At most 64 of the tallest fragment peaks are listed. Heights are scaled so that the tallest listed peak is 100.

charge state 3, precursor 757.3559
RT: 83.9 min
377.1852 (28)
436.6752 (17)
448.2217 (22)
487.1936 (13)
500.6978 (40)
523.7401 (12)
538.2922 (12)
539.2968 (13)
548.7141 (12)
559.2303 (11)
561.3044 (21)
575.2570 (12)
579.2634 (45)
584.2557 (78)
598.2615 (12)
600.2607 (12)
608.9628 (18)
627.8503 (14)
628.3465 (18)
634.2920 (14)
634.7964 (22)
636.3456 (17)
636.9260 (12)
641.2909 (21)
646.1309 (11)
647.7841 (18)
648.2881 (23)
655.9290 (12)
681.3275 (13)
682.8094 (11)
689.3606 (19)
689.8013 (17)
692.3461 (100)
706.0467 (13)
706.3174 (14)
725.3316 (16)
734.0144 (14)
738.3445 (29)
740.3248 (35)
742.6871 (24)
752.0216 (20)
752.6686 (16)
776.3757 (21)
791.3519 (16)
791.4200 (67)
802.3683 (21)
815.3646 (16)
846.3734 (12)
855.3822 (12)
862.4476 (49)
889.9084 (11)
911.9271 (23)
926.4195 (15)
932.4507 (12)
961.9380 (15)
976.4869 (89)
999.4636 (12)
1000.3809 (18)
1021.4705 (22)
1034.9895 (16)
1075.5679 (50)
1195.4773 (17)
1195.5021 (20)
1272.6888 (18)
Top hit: ASAFALQEQPVVNAVIDDTTK plus an iron(III) ion in place of three protons (+52.911 Da), site not determined
Estimated probability: 90%
Fragment ions: 692.3461: y6, 976.4869: y9, 791.4200: y7, 1075.5679: y10, 862.4476: y8, 579.2634: y5, 377.1852: b4, 911.9271: y16++, 448.2217: b5, 561.3044: b6, 1195.5021: b11, 689.3606: b7, 636.3456: y12++, 791.3519: y14++, 538.2922: y10++, 846.3734: y15-H2O++, 855.3822: y15++

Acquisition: The sample was sourced from Homo sapiens. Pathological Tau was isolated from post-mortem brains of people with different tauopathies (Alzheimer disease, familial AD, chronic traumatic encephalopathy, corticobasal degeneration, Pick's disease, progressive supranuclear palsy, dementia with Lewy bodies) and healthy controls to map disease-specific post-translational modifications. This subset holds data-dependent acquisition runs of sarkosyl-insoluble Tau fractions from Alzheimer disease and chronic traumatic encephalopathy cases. The proteins underwent trypsin digestion. Analysis was carried out on timsTOF Pro.